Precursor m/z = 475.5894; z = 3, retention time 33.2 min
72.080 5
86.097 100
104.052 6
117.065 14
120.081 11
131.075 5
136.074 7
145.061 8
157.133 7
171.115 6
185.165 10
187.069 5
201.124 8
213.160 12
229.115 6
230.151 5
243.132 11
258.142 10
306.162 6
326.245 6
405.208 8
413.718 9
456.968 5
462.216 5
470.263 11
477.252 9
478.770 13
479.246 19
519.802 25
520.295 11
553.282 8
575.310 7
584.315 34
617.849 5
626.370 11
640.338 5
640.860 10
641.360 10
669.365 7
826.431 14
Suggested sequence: SGLEVIWNHITR (likely, 65%); else SGIEVIWNHITR (long shot, 30%)
I/L variants: identical fragment masses.
Measured neutral mass: 1423.746 Da
Interpreted peaks, assuming the first: 72.080 -> V immonium; 86.097 -> L/I immonium; 117.065 -> a2; 145.061 -> b2; 185.165 -> int VI-CO; 213.160 -> int VI; 230.151 -> a3; 243.132 -> int LE; 258.142 -> b3; 405.208 -> y6-NH3 2+; 413.718 -> y6 2+; 470.263 -> y7 2+; 519.802 -> y8 2+; 575.310 -> b10 2+; 584.315 -> y9 2+; 640.860 -> y10 2+; 641.360 -> y10 2+ M+1; 669.365 -> y11 2+; 826.431 -> y6

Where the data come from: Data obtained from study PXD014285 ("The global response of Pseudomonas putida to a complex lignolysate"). The specimen is from Pseudomonas putida KT2440. Pseudomonas putida KT2440 was grown on a lignin-derived liquor from sorghum biomass (BCD liquor) and on a model aromatic compound to compare global protein responses. Proteomics of cell pellets was compared across culture conditions and growth times. Recorded for this sample: strain: KT2440; material: cell pellet; time: 10 hours. Cleaved with trypsin. Analysis was carried out on 6550 iFunnel Q-TOF LC/MS.